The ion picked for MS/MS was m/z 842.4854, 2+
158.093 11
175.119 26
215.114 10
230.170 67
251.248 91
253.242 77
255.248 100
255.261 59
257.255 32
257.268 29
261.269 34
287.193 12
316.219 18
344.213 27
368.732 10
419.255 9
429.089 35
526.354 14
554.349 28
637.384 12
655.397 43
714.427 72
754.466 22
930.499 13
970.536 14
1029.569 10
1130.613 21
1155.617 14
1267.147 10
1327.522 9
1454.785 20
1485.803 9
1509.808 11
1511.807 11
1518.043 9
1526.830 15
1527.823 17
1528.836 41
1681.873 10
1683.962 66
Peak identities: 158.093 y1-NH3 | 175.119 y1 | 215.114 y2-NH3 | 230.170 tag ion | 287.193 b1 | 316.219 a2 | 344.213 b2 | 526.354 a4 | 554.349 b4 | 637.384 b5-H2O | 655.397 b5 | 714.427 y7 | 754.466 b6 | 930.499 y9 | 970.536 b8 | 1029.569 y10 | 1130.613 y11 | 1155.617 b10 | 1683.962 prec
Suggested sequence: [+229.1629]-GGPLTVTDANLALGR, probability 99%
Modified residues: a TMT 6/10/11-plex tag on the N-terminus
Theoretical neutral mass: 1682.9518 Da
Explained intensity: 44%
Bond coverage: 8 of 14
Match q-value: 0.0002
From protein: 5-oxoprolinase, ATP-hydrolysing (A0A3Q2DXQ3)
Taxon: Cyprinodon variegatus
Residues the ladder does not order: P3-L4, T7-D8, A9-N10, L11-G14

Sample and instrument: The sample analysed here came from Cyprinodon variegatus. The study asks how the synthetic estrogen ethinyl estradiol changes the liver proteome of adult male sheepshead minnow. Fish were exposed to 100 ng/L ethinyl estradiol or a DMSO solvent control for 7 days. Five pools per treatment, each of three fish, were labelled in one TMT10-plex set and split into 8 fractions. The sample: run type: fraction series; material: liver; sex: male; TMT mix: 5 ethinyl estradiol 100 ng/L pools and 5 solvent control (DMSO) pools; time: 7 days exposure. Peptides were generated by digestion with trypsin. The data come from LTQ Orbitrap Elite.